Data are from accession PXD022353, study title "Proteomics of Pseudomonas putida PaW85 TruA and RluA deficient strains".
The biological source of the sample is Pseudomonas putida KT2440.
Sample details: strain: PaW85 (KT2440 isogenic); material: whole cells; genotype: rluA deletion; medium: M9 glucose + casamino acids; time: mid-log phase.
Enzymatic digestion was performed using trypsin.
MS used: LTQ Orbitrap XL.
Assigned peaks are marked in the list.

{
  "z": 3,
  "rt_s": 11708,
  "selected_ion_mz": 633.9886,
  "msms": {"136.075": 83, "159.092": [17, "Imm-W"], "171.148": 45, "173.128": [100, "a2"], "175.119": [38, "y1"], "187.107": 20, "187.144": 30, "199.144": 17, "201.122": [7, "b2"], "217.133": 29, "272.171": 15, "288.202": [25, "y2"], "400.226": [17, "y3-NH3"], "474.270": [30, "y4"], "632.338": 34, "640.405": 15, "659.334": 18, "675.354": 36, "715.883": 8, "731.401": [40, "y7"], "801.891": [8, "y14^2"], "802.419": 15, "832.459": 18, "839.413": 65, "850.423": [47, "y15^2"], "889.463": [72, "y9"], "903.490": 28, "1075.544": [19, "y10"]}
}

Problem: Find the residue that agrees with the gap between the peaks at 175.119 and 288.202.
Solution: The distance between the peaks is 113.083, which fits the residue mass of leucine or isoleucine (L/I), 113.084.

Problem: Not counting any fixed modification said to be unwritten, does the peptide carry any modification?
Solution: No modifications to list.

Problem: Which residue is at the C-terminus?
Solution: R, that is, arginine.

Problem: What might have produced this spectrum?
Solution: SIPFGWHWSASAVGELR, probability 99%

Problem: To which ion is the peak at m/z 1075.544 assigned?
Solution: The annotation at m/z 1075.544 is y10, which stands for the last 10 residues (WSASAVGELR), charge 1+.

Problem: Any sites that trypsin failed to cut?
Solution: None present.

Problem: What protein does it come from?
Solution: Transcriptional factor-related protein (PP_0173, Q88RF7), residues 90 to 106.

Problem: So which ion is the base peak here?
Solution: The ion observed at m/z 173.128 is a2. It represents the first 2 residues (SI), charge 1+, minus CO.